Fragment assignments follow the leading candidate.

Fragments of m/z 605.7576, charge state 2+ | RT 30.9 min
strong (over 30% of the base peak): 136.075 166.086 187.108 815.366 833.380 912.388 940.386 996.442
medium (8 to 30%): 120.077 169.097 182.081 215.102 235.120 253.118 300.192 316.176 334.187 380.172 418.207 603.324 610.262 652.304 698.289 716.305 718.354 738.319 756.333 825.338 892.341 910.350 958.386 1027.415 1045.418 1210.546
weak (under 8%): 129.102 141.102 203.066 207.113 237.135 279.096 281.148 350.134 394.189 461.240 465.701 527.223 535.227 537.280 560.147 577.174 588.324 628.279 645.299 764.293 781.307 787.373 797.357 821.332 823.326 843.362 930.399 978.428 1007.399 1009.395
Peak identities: 166.086 y1 +F | 253.118 y2 +S | 235.120 b2 +HP | 527.223 b4 +YE | 628.279 b5 +T | 756.333 b6 +Q | 843.362 b7 +S | 958.386 b8 +D | 1045.418 b9 +S | 350.134 y3-H2O | 380.172 b3-H2O | 610.262 b5-H2O | 738.319 b6-H2O | 825.338 b7-H2O | 940.386 b8-H2O | 1027.415 b9-H2O | 815.366 a7 | 930.399 a8 | 136.075 immonium Y
Candidates:
1) HPYETQSDSF, 99%
Mods: none
Mass error: +5.6 ppm
Protein match: Protein unc-119 homolog A (UNC119, Q13432)
Residues: 210-219
Measured neutral mass: 1209.501 Da
Order taken from the database: H1-P2, Y3-E4

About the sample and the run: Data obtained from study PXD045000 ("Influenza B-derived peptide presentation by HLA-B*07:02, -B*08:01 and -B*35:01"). The sample material stems from Homo sapiens. The sample: strain: C1R.B*35:01; material: B-lymphoblastoid cells; genotype: transfected with HLA-B*35:01; treatment: uninfected; extract: HLA class I peptides immunopurified with W6/32 antibody; fraction: pool 1. Protease digestion: not performed. The instrument used was Q Exactive.